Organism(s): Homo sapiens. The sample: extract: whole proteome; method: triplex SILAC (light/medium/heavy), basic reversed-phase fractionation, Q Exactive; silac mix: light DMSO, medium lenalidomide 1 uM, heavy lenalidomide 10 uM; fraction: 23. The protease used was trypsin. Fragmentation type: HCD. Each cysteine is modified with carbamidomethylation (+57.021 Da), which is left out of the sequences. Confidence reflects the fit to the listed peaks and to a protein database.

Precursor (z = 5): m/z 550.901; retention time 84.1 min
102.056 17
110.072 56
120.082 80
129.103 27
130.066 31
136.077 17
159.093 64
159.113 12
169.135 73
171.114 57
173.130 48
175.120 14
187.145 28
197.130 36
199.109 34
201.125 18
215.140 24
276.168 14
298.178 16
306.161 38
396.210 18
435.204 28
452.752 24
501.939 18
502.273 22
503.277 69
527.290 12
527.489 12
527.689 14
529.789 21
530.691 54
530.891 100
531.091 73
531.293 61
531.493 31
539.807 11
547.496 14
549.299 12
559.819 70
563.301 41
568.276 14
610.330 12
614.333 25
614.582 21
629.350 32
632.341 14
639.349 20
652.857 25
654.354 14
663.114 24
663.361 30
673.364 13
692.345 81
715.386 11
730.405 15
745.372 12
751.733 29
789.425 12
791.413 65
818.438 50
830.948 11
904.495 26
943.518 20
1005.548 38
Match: TPVSITEHPKINEWLTLVEKEMR (very high)
PTMs: none | Elemental formula: C123H200N32O37S | Calculated monoisotopic mass: 2749.4473 Da | Intensity explained: 72% | Backbone bonds with an ion: 17 of 22 | From protein: Cytoplasmic dynein 1 heavy chain 1 (DYNC1H1, Q14204) | Residues: 1688-1710 | Protein's organism: Homo sapiens | Precursor neutral mass: 2749.469 Da
Labelled peaks: {"102.056": "E immonium", "110.072": "H immonium", "159.093": "W immonium", "169.135": "int(PV-CO)", "171.114": "a2", "173.130": "int(SI-CO)", "175.120": "y1", "187.145": "int(IT-CO)", "197.130": "int(PV)", "199.109": "b2", "201.125": "int(SI)", "215.140": "int(IT)", "298.178": "b3", "306.161": "y2", "396.210": "y6++", "435.204": "y3", "452.752": "y7++", "503.277": "y8++", "530.691": "y22^5", "530.891": "y22^5 M+1", "531.091": "y22^5 M+2", "531.293": "y22^5 M+3", "547.496": "p-NH3^5", "559.819": "y9++", "563.301": "y4", "629.350": "y15+++", "652.857": "y10++", "692.345": "y5", "751.733": "y18+++", "789.425": "y19+++", "791.413": "y6", "818.438": "y20+++", "830.948": "y13++", "904.495": "y7", "943.518": "y15++", "1005.548": "y8"}